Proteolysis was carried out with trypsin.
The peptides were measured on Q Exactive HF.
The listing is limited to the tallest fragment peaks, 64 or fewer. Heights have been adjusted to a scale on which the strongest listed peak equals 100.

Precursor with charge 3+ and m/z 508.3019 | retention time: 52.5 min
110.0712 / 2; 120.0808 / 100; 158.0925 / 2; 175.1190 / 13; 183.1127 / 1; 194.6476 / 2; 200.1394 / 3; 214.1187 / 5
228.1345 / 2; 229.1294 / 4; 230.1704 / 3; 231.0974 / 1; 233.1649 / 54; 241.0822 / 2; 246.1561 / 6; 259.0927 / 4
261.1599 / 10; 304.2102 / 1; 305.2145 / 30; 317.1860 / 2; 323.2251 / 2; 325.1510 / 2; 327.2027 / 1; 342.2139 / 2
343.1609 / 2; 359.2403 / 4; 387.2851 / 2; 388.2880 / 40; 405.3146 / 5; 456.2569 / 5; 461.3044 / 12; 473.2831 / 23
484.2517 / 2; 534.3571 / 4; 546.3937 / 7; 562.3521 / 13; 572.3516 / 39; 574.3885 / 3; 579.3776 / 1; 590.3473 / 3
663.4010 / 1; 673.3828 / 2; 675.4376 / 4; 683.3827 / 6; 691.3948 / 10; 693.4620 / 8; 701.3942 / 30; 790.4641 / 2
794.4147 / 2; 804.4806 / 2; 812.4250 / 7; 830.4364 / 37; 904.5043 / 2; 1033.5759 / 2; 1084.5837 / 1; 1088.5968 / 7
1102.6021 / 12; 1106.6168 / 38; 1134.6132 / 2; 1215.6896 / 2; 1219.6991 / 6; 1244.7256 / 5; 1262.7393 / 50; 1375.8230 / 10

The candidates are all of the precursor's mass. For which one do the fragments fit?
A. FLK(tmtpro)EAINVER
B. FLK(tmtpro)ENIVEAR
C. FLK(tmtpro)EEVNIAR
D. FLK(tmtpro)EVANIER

The answer is C. How many b and y ions does each candidate match? 7 for A, 8 for B, 11 for C and 7 for D.

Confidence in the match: 0.99
Explained peaks: 120.0808 immonium F; 233.1649 a2; 1262.7393 y8; 572.3516 y5; 830.4364 y7; 701.3942 y6; 305.2145 tag ion; 473.2831 y4; 175.1190 y1; 562.3521 int. K(tmtpro)E; 261.1599 b2; 1375.8230 y9; 691.3948 int. K(tmtpro)EE; 693.4620 b3; 812.4250 y7-H2O; 546.3937 int. LK(tmtpro); 246.1561 y2; 683.3827 y6-H2O; 1244.7256 y8-H2O; 214.1187 int. VN; 456.2569 y4-NH3; 675.4376 int. LK(tmtpro)E; 359.2403 y3; 229.1294 y2-NH3; 534.3571 int. K(tmtpro)E-CO; 259.0927 int. EE; 200.1394 int. NI-CO; 158.0925 y1-NH3; 241.0822 int. EE-H2O; 804.4806 int. LK(tmtpro)EE; 790.4641 int. K(tmtpro)EEV; 228.1345 int. NI; 343.1609 int. EVN; 342.2139 y3-NH3; 325.1510 int. EVN-H2O; 673.3828 int. K(tmtpro)EE-H2O; 327.2027 int. VNI; 231.0974 int. EE-CO